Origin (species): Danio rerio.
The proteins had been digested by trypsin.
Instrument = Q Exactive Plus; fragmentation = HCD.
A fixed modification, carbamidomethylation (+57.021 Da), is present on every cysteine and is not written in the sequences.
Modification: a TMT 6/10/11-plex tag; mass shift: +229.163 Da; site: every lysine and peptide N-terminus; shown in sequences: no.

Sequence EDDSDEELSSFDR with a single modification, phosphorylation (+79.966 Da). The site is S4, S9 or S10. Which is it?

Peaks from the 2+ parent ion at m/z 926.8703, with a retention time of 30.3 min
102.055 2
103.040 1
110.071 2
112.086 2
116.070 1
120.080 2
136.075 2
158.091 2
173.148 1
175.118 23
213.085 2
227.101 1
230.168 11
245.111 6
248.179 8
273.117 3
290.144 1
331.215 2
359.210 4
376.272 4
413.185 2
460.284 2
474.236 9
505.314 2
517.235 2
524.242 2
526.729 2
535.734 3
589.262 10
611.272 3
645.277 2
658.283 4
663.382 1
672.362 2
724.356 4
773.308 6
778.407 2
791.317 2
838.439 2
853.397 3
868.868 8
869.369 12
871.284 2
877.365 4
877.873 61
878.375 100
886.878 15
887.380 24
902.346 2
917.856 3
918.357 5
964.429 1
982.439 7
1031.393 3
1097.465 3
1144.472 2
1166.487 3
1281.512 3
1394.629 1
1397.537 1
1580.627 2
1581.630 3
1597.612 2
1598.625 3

The residue carrying it is S4: EDDS[+79.9663]DEELSSFDR. Localization to S4 is in line with y6 at 724.356, y8 at 982.439 and y9 at 1097.465; localization to S9 is not. There is a fit between y6 at 724.356, y8 at 982.439 and y9 at 1097.465 and S4, and none between y6 at 724.356, y8 at 982.439 and y9 at 1097.465 and S10.

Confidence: secure
Peak labels: 102.055 is immonium E, 112.086 is immonium R-NH3, 120.080 is immonium F, 158.091 is y1-NH3, 175.118 is y1, 230.168 is cleaved tag, 273.117 is y2-NH3, 290.144 is y2, 331.215 is a1, 359.210 is b1, 474.236 is b2, 524.242 is y4, 589.262 is b3, 611.272 is y5, 658.283 is b4-H3PO4, 724.356 is y6, 773.308 is b5-H3PO4, 853.397 is y7, 871.284 is b5, 877.873 is p-H3PO4++, 878.375 is p-H3PO4++ M+1, 902.346 is b6-H3PO4, 917.856 is p-H2O++, 918.357 is p-NH3++, 964.429 is y8-H2O, 982.439 is y8, 1031.393 is b7-H3PO4, 1097.465 is y9, 1144.472 is b8-H3PO4, 1166.487 is y10-H3PO4, 1281.512 is y11-H3PO4, 1580.627 is b12-H3PO4, 1581.630 is b12-H3PO4 M+1